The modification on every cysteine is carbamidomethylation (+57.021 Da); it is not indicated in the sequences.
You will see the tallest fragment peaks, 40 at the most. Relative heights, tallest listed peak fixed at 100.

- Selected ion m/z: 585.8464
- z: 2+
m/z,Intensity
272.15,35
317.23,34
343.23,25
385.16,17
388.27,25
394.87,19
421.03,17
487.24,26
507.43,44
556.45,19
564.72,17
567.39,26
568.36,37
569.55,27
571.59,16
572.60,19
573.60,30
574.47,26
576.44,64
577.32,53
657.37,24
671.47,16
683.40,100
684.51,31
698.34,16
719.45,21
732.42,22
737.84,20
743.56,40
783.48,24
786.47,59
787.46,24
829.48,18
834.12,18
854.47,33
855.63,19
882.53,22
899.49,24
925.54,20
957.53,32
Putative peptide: SALIEAVVAAAR
Confidence in the match: almost certain
Elemental formula: C51H91N15O16; Monoisotopic mass: 1169.6768 Da; Mass error: +1.2 ppm; Matched intensity: 36%; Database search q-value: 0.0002; From protein: Pyrroline-5-carboxylate reductase (KP509_19G079200, A0A8T2SQJ3); Position in protein: 254-265; Protein's organism: Ceratopteris richardii; Stretches of unproven order: S1-L3, A6-V7, A11-R12
Peak assignments:
- 786.47: y8
- 272.15: b3
- 317.23: y3
- 854.47: b9
- 567.39: b6-H2O
- 487.24: y5
- 388.27: y4
- 657.37: y7
- 787.46: y8 iso1
- 899.49: y9
- 783.48: b8
- 882.53: y9-NH3
- 925.54: b10
- 855.63: b9 iso1
- 385.16: b4

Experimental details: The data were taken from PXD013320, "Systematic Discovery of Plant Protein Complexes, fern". The sample material stems from Ceratopteris richardii. Experimental condition: run type: fraction series; material: frond extract; extract: native extract, size exclusion chromatography. The proteins had been digested by trypsin. These spectra were measured on Orbitrap Fusion. The fragment scans are low resolution (about ±0.5 m/z).